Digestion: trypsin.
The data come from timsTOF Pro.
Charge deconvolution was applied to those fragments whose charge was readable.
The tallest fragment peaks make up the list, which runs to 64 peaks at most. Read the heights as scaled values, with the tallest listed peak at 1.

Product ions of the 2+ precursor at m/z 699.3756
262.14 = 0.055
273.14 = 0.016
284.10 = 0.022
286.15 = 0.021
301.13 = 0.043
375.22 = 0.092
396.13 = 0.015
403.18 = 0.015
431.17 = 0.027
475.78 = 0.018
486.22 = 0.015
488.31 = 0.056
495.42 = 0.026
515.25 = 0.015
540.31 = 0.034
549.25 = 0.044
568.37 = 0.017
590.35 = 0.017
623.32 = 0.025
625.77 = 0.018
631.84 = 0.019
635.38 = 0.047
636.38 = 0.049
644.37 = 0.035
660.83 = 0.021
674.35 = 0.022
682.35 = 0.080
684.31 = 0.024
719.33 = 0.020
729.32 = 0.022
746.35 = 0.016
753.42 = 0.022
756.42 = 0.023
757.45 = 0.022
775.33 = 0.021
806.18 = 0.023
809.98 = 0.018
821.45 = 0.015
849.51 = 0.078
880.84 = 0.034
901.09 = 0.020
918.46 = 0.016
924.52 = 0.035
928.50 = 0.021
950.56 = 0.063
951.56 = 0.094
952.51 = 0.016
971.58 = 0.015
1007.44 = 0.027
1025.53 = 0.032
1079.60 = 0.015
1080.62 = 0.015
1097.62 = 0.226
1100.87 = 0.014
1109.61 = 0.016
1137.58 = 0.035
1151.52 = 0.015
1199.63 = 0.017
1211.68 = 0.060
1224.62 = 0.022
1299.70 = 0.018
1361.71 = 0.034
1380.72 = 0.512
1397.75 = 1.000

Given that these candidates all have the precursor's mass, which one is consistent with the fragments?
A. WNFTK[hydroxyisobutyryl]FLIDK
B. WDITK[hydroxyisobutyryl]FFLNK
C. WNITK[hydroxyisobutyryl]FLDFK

Answer: A
Totals of matched b and y ions: 11 for A, 2 for B and 3 for C.

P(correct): 0.90
Assigned peaks: 262.14 -> y2 | 375.22 -> y3 | 488.31 -> y4 | 635.38 -> y5 | 849.51 -> y6 | 950.56 -> y7 | 475.78 -> y7++ | 1097.62 -> y8 | 1211.68 -> y9 | 301.13 -> b2 | 549.25 -> b4 | 1079.60 -> y8-H2O | 1080.62 -> y8-NH3 | 540.31 -> y8-H2O++ | 284.10 -> b2-NH3 | 431.17 -> b3-NH3 | 746.35 -> b5-NH3 | 273.14 -> a2 | 1397.75 -> precursor